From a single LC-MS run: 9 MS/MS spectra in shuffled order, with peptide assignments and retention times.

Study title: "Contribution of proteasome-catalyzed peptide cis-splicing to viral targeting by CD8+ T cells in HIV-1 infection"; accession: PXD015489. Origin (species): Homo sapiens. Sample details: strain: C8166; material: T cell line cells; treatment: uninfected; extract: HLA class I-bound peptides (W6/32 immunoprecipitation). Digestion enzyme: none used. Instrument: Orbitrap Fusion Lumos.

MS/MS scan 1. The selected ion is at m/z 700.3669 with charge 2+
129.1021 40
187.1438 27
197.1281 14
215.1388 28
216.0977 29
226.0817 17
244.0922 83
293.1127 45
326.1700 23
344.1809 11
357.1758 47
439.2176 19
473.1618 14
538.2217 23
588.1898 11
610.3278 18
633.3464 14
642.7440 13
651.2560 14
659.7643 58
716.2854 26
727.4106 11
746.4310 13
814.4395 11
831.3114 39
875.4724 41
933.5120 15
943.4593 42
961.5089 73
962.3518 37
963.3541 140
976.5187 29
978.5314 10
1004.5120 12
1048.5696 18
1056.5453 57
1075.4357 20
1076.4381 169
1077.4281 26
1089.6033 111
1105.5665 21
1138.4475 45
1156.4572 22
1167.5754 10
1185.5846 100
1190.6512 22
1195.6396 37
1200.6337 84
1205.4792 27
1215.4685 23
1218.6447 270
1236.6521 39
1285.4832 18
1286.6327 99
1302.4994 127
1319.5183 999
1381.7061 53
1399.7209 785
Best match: LTEINRSFKEY [99%]
Peak annotations: 187.1438 = a2+; 197.1281 = b2-H2O+; 215.1388 = b2+; 293.1127 = y2-H2O+; 326.1700 = b3-H2O+; 344.1809 = b3+; 357.1758 = int. EIN; 439.2176 = y3+; 727.4106 = b6+; 814.4395 = b7+; 933.5120 = a8+; 943.4593 = y7+; 961.5089 = b8+; 1056.5453 = y8+; 1089.6033 = b9+; 1167.5754 = y9-H2O+; 1185.5846 = y9+; 1190.6512 = a10+; 1200.6337 = b10-H2O+; 1218.6447 = b10+; 1286.6327 = y10+; 1399.7209 = precursor+
RT (min): 35.8

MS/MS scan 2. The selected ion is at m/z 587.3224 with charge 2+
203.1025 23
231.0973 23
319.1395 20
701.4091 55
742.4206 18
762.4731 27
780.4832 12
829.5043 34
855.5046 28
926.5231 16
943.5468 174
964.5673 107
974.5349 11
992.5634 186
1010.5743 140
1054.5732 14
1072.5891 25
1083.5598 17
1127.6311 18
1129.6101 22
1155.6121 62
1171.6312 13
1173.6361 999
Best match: TENKLRLHY [99%]
Peak annotations: 203.1025 = a2+; 231.0973 = b2+; 319.1395 = y2+; 701.4091 = y5+; 742.4206 = b6+; 829.5043 = y6+; 855.5046 = b7+; 926.5231 = y7-NH3+; 943.5468 = y7+; 964.5673 = a8+; 992.5634 = b8+; 1054.5732 = y8-H2O+; 1072.5891 = y8+; 1173.6361 = precursor+
RT (min): 28.3

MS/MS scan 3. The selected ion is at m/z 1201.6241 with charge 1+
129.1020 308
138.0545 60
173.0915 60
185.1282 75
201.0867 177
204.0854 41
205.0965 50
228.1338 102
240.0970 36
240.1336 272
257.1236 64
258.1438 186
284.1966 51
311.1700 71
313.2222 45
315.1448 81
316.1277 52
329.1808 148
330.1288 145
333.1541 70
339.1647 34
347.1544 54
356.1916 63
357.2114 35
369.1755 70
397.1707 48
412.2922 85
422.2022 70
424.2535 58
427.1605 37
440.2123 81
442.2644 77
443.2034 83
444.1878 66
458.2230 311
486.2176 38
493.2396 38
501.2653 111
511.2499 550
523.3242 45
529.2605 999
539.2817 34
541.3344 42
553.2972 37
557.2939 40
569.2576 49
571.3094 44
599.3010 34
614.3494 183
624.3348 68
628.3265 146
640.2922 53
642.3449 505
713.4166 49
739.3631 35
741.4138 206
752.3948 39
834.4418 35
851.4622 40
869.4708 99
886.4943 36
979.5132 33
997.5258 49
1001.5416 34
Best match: AEEKAIVQQW [99%]
Peak annotations: 173.0915 = a2+; 185.1282 = int. AI; 201.0867 = b2+; 205.0965 = y1+; 228.1338 = int. VQ; 240.1336 = int. EK-H2O; 257.1236 = int. QQ; 258.1438 = int. EK; 284.1966 = int. AIV; 311.1700 = int. EKA-H2O; 313.2222 = int. KAI; 315.1448 = y2-H2O+; 329.1808 = int. EKA; 330.1288 = b3+; 333.1541 = y2+; 356.1916 = int. VQQ; 412.2922 = int. KAIV; 442.2644 = int. EKAI; 443.2034 = y3-H2O+; 458.2230 = b4+; 501.2653 = a5+; 511.2499 = b5-H2O+; 529.2605 = b5+; 614.3494 = a6+; 624.3348 = b6-H2O+; 642.3449 = b6+; 713.4166 = a7+; 741.4138 = b7+; 851.4622 = b8-H2O+; 869.4708 = b8+; 979.5132 = b9-H2O+; 997.5258 = b9+; 1001.5416 = y8+
RT (min): 42.8

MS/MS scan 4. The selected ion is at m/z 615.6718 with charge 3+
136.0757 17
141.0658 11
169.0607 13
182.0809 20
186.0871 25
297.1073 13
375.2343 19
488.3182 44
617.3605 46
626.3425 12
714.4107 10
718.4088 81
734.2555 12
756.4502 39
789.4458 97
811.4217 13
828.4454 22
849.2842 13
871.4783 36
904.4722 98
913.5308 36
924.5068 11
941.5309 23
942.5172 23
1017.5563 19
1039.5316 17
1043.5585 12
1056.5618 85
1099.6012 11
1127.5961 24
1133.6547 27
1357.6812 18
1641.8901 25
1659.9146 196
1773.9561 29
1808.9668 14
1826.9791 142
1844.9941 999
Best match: ANPRKFNLDATELSIR [99%]
Peak annotations: 169.0607 = b2-NH3+; 186.0871 = b2+; 375.2343 = y3+; 488.3182 = y4+; 617.3605 = y5+; 714.4107 = b6+; 718.4088 = y6+; 756.4502 = int. PRKFNL; 789.4458 = y7+; 811.4217 = b7-NH3+; 828.4454 = b7+; 904.4722 = y8+; 913.5308 = a8+; 924.5068 = b8-NH3+; 941.5309 = b8+; 1017.5563 = y9+; 1039.5316 = b9-NH3+; 1056.5618 = b9+; 1099.6012 = a10+; 1127.5961 = b10+; 1357.6812 = b12+; 1659.9146 = y14+; 1773.9561 = y15+; 1844.9941 = precursor+
RT (min): 43.9

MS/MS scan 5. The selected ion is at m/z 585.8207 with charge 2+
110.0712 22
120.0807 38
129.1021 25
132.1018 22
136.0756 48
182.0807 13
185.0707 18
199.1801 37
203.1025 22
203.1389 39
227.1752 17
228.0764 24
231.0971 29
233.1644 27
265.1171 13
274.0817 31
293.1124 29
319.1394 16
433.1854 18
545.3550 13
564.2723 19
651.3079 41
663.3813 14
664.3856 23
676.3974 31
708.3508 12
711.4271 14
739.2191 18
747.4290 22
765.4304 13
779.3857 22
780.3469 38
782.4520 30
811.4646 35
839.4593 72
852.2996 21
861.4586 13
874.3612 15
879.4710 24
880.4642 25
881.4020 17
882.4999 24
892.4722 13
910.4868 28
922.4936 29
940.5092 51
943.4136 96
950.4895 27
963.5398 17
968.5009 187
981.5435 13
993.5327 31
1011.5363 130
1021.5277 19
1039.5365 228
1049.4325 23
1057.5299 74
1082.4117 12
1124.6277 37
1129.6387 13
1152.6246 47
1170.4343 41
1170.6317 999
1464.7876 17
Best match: FLRKMYEAL [99%]
Peak annotations: 120.0807 = Imm-F; 132.1018 = y1+; 136.0756 = Imm-Y; 203.1389 = y2+; 233.1644 = a2+; 545.3550 = b4+; 676.3974 = b5+; 811.4646 = a6+; 839.4593 = b6+; 892.4722 = y7-H2O+; 910.4868 = y7+; 940.5092 = a7+; 950.4895 = b7-H2O+; 968.5009 = b7+; 1021.5277 = b8-H2O+; 1039.5365 = b8+; 1170.6317 = precursor+
RT (min): 48.7

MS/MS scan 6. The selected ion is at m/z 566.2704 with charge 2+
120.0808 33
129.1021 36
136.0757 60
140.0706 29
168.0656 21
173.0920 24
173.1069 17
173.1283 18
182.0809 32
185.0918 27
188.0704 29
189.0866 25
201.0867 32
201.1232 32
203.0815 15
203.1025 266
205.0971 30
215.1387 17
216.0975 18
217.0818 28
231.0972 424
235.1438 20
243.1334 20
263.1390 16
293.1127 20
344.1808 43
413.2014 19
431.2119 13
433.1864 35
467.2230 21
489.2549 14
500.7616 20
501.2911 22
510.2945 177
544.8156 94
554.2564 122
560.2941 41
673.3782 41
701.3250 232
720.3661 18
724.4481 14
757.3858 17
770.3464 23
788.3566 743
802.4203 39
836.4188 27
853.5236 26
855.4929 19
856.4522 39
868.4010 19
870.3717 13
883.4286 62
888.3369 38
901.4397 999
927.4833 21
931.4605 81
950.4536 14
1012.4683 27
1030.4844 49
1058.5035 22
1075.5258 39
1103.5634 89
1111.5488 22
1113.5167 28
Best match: TELSFSREY [99%]
Peak annotations: 120.0808 = Imm-F; 136.0757 = Imm-Y; 173.1283 = int. LS-CO; 182.0809 = y1+; 201.1232 = int. LS; 203.1025 = a2+; 215.1387 = int. EL-CO; 231.0972 = b2+; 243.1334 = int. EL; 293.1127 = y2-H2O+; 344.1808 = b3+; 413.2014 = b4-H2O+; 431.2119 = b4+; 467.2230 = y3+; 554.2564 = y4+; 701.3250 = y5+; 770.3464 = y6-H2O+; 788.3566 = y6+; 883.4286 = y7-H2O+; 901.4397 = y7+; 950.4536 = b8+; 1012.4683 = y8-H2O+; 1030.4844 = y8+
RT (min): 44.2

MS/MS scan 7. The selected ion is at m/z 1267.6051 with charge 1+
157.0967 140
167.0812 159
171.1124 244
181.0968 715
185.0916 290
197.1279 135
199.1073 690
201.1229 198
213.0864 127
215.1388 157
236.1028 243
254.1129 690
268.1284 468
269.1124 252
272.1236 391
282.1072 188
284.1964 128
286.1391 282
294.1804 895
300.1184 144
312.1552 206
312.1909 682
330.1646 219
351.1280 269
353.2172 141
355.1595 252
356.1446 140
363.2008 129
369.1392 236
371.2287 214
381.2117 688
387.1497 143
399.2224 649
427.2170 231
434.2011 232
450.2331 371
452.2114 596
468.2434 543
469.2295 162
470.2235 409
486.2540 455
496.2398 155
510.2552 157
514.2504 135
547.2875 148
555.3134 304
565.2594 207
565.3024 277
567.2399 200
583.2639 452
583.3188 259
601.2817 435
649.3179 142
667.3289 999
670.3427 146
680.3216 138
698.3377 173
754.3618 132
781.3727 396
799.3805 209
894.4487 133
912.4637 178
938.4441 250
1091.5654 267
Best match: LTDPSSPTISSY [99%]
Peak annotations: 215.1388 = b2+; 254.1129 = int. PSS-H2O; 268.1284 = int. SPT-H2O; 269.1124 = y2+; 272.1236 = int. PSS; 282.1072 = int. DPS-H2O; 286.1391 = int. SPT; 294.1804 = int. PTI-H2O; 300.1184 = int. DPS; 312.1909 = int. PTI; 330.1646 = b3+; 356.1446 = y3+; 387.1497 = int. DPSS; 399.2224 = a4+; 427.2170 = b4+; 469.2295 = y4+; 470.2235 = int. PSSPT; 486.2540 = a5+; 514.2504 = b5+; 601.2817 = b6+; 649.3179 = y6-H2O+; 667.3289 = y6+; 670.3427 = a7+; 680.3216 = b7-H2O+; 698.3377 = b7+; 754.3618 = y7+; 781.3727 = b8-H2O+; 799.3805 = b8+; 894.4487 = b9-H2O+; 912.4637 = b9+; 938.4441 = y9+
RT (min): 51.6

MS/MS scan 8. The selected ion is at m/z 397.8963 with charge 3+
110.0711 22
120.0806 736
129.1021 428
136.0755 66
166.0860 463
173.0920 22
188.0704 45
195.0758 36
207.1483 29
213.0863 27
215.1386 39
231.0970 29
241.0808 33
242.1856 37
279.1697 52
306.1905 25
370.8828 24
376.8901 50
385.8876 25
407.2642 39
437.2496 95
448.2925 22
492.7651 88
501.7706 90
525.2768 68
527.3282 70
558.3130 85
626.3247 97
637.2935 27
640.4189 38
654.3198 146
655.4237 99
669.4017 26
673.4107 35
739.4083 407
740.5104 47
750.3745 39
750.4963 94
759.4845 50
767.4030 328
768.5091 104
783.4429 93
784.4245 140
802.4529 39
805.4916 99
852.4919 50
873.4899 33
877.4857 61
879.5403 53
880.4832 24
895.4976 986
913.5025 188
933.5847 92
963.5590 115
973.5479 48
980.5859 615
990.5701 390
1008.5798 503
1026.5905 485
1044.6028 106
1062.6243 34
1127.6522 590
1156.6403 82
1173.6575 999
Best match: EEKRELKLF [99%]
Peak annotations: 120.0806 = Imm-F; 166.0860 = y1+; 231.0970 = a2+; 241.0808 = b2-H2O+; 242.1856 = int. LK; 279.1697 = y2+; 407.2642 = y3+; 525.2768 = b4-H2O+; 527.3282 = int. KREL; 654.3198 = b5-H2O+; 767.4030 = b6-H2O+; 805.4916 = y6+; 895.4976 = b7-H2O+; 913.5025 = b7+; 933.5847 = y7+; 1008.5798 = b8-H2O+; 1026.5905 = b8+; 1062.6243 = y8+
RT (min): 35.3

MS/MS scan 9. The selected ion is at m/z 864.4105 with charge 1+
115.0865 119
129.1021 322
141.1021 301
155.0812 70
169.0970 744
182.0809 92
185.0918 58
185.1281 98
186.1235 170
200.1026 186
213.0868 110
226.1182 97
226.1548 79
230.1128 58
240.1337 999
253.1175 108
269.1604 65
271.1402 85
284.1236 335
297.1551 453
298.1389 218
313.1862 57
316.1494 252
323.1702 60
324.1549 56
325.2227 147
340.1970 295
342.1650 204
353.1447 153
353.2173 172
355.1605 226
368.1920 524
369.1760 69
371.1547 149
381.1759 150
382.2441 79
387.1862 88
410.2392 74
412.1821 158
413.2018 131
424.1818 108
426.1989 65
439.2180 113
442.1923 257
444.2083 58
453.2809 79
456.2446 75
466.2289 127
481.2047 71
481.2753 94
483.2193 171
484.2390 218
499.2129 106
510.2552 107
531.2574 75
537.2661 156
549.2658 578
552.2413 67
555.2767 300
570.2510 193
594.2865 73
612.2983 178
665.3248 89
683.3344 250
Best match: LSDPAAGAY [99%]
Peak annotations: 182.0809 = y1+; 200.1026 = int. AAG; 240.1337 = int. PAA; 253.1175 = y2+; 271.1402 = int. AAGA; 284.1236 = int. DPA; 297.1551 = int. PAAG; 316.1494 = b3+; 355.1605 = int. DPAA; 368.1920 = int. PAAGA; 371.1547 = int. SDPA; 381.1759 = y4+; 413.2018 = b4+; 456.2446 = a5+; 466.2289 = b5-H2O+; 484.2390 = b5+; 537.2661 = b6-H2O+; 549.2658 = y6+; 555.2767 = b6+; 594.2865 = b7-H2O+; 612.2983 = b7+; 665.3248 = b8-H2O+; 683.3344 = b8+
RT (min): 42.1